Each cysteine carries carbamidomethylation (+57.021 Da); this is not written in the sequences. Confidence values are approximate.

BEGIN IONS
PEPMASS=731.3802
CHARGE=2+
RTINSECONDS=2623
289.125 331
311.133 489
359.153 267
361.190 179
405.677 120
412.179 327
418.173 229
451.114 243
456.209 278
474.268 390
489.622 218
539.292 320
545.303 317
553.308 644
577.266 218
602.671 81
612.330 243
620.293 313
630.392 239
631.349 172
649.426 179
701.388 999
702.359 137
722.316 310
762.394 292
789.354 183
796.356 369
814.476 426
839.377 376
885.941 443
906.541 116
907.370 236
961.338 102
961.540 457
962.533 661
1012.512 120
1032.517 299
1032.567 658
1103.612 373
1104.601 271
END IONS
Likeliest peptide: TDAAAAFLASLEGPK
Match probability: 0.90
Also possible: none
PTMs: none; Chemical formula: C65H104N16O22; Calculated monoisotopic mass: 1460.7511 Da; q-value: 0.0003; Observed mass: 1460.746 Da
Ion assignments: 359.153 -> b(4) | 361.190 -> int. AAAF | 412.179 -> b(5)-H2O | 612.330 -> y(6)-H2O | 701.388 -> y(7) | 814.476 -> y(8) | 961.540 -> y(9) | 1032.517 -> b(11) | 1032.567 -> y(10) | 1103.612 -> y(11)

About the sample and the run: The sample under study is from Nicotiana benthamiana. Sample details: material: leaf; treatment: TurboID-EYFP-p14 (bait); extract: streptavidin enrichment of biotinylated proteins; dose: 200 µM biotin; time: 40 h post-infiltration plus 6 h biotin; method: timsTOF Pro 2, DDA. Proteins were proteolysed with trypsin.